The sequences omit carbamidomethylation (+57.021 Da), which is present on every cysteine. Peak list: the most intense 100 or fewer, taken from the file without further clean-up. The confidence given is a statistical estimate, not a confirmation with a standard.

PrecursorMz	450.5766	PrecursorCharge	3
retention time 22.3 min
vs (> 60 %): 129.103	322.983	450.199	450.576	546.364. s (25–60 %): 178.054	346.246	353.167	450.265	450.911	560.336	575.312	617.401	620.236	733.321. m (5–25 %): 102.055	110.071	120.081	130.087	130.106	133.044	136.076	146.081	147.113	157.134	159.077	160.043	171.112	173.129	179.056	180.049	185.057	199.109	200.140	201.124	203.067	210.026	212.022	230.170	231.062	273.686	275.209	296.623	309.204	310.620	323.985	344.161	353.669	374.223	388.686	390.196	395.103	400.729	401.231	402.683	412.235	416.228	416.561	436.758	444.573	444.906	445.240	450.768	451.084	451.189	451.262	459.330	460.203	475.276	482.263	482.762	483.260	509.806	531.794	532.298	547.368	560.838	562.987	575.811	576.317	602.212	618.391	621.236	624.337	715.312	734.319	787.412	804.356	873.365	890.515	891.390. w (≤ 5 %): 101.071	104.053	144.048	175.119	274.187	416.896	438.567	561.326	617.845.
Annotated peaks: y1 (147.113), y2 (275.209), y3 (346.246), y4 (459.330), y4^2 (230.170), y5 (546.364), y5^2 (273.686), y6 (617.401), y6^2 (309.204), y8 (890.515), y9^2 (509.806), y10^2 (560.336), y11^2 (617.845), y11^3 (412.235), b2 (231.062), b4 (460.203), b5 (620.236), b5^2 (310.620), b6 (733.321), b7 (804.356), b7^2 (402.683), b8 (891.390), y1-H2O (129.103), y1-NH3 (130.087), y8-H2O^2 (436.758), b6-H2O (715.312), a2 (203.067), precursor-H2O^3 (444.573), precursor^3 (450.576), internal-AS (159.077), internal-SI-CO (173.129), internal-AK (200.140), internal-SI (201.124), immonium C(cam) (133.044), y1-H2O 13C (130.106), y5^2 13C (274.187), precursor-H2O^3 13C (444.906), precursor-H2O^3 13C2 (445.240), precursor^3 13C (450.911), y5 13C (547.368), y10^2 13C (560.838), b5 13C (621.236), b6 13C (734.319)
Sequence: DDTKCLASIAKK
Confidence in the match: 99%
PTMs: only the fixed ones; Chemical formula: C56H100N16O20S; Monoisotopic mass: 1348.7021 Da; Precursor error: +4.4 ppm; Matched intensity: 52%; Protein match: Serotransferrin (TF, Q29443); Organism: Bos taurus; Order not fixed by the main ion series: none

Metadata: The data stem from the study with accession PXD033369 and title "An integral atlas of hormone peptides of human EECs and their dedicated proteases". This sample is of Homo sapiens origin. Recorded for this sample: genotype: wild type. Peptides analyzed as is, no protease digest. Mass spectrometer: Orbitrap Exploris 480.